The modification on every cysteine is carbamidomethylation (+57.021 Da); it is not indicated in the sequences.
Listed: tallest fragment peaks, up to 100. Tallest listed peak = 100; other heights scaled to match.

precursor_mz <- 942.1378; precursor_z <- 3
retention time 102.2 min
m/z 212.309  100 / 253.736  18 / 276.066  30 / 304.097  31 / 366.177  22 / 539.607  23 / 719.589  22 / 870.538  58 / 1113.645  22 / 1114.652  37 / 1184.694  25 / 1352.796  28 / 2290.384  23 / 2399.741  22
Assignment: DCVGPEVEK(+42.01)ACANPAAGSVILLENLR
Certainty: tentative
Other candidates: none
Fragment matches: 276.066 [b2], 870.538 [y7], 1113.645 [y10], 1184.694 [y11], 1352.796 [y13]

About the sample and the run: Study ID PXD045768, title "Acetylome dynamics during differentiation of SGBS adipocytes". The specimen is from Homo sapiens. Sample details: strain: SGBS; material: differentiating adipocytes (cells); treatment: adipogenic differentiation; extract: acetyl-lysine immunoaffinity enriched peptides. Peptides were produced with trypsin as the protease. Acquisition was done on Q Exactive HF.